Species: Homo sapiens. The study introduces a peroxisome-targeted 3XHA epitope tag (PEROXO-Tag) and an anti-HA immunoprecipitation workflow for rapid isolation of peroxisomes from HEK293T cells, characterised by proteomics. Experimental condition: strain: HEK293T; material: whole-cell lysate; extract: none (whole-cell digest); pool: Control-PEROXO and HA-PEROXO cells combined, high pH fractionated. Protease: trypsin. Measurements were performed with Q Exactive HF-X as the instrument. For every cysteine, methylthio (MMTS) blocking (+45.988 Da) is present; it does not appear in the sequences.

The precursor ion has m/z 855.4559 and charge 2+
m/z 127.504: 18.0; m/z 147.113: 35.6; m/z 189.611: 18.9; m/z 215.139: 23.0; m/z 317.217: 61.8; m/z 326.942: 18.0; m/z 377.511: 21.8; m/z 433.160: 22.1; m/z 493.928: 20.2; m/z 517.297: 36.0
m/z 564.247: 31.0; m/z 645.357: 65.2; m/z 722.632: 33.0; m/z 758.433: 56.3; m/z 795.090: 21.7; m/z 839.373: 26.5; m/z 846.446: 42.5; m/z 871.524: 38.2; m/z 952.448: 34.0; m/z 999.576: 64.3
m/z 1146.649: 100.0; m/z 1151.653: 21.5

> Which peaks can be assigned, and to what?
y1 147.11, b2 215.14, y3 317.22, b4-H2O 433.16, y5 517.30, b5 564.25, y6 645.36, y7 758.43, b7 839.37, parent-H2O++ 846.45, y8 871.52, b8 952.45, y9 999.58, y10 1146.65

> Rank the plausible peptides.
ITSCIFQLLQEAGIK
Estimated confidence: 0.99
Other candidates: nothing close

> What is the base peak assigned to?
m/z 1146.649: y10, the last 10 residues (FQLLQEAGIK), charge 1+.

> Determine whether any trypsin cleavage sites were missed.
There are none.

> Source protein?
Bifunctional phosphoribosylaminoimidazole carboxylase/phosphoribosylaminoimidazole succinocarboxamide synthetase (PAICS, P22234), residues 60 to 74.